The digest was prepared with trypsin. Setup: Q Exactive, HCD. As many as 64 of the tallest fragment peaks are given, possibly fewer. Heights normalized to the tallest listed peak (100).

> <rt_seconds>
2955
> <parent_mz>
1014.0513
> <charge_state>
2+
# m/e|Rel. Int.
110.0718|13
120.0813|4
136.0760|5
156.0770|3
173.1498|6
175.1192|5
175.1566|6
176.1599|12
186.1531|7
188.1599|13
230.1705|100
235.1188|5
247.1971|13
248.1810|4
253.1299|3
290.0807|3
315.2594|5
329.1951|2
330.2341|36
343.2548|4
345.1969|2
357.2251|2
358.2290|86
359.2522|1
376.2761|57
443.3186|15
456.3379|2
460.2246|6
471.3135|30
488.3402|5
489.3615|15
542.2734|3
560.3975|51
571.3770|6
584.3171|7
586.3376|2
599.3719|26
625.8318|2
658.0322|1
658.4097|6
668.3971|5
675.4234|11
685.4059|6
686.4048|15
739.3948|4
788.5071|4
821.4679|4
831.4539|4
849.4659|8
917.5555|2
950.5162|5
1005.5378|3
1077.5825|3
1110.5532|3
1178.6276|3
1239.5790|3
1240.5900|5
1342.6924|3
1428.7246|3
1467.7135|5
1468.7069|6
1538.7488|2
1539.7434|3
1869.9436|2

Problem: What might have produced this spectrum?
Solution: (tmt)-QIQSYTC(cam)EIDALK(tmt) (prob. 99%)

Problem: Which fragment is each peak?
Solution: 376.2761 (y1) | 489.3615 (y2) | 560.3975 (y3) | 675.4234 (y4) | 788.5071 (y5) | 917.5555 (y6) | 1077.5825 (y7) | 1178.6276 (y8) | 1428.7246 (y10) | 358.2290 (b1) | 471.3135 (b2) | 599.3719 (b3) | 686.4048 (b4) | 849.4659 (b5) | 950.5162 (b6) | 1110.5532 (b7) | 1239.5790 (b8) | 1467.7135 (b10) | 1538.7488 (b11) | 359.2522 (y1-NH3) | 1539.7434 (y11-NH3) | 668.3971 (b4-H2O) | 831.4539 (b5-H2O) | 330.2341 (a1) | 443.3186 (a2) | 571.3770 (a3) | 658.4097 (a4) | 821.4679 (a5) | 1005.5378 (prec-NH3²⁺) | 290.0807 (int C(cam)E) | 136.0760 (Imm-Y) | 230.1705 (intact tag) | 1468.7069 (b10 isotope)

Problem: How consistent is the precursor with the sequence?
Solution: From the calculated m/z, 1014.0478, an error of +3.4 ppm follows.

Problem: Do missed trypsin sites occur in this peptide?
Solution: None were missed.

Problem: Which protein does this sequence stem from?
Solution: Desmin (Des, P31001), residues 326 to 338.

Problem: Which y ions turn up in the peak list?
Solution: y1, y2, y3, y4, y5, y6, y7, y8 and y10.